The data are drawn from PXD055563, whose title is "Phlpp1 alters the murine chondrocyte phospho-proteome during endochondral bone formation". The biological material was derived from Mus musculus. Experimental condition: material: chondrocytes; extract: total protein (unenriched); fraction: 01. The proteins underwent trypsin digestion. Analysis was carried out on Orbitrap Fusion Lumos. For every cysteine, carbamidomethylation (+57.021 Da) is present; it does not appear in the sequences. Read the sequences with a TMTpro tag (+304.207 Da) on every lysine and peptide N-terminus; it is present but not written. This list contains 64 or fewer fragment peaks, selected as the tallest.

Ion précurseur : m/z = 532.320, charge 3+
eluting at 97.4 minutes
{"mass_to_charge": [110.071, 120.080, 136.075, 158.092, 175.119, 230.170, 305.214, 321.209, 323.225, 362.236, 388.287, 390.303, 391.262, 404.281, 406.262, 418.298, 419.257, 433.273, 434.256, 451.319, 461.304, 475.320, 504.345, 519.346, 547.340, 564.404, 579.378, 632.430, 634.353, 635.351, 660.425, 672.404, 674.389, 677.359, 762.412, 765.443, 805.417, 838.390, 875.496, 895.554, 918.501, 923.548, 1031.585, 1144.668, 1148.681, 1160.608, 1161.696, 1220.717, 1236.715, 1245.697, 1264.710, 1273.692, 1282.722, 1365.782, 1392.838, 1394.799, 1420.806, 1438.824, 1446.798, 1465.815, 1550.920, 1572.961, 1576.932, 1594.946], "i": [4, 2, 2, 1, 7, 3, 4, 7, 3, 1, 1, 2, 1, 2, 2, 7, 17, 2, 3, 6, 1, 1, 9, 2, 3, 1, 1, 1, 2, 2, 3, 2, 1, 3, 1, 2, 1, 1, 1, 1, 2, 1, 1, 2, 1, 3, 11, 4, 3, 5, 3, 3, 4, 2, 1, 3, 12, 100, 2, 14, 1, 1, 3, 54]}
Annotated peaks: none made
Likeliest peptide: no peptide assigned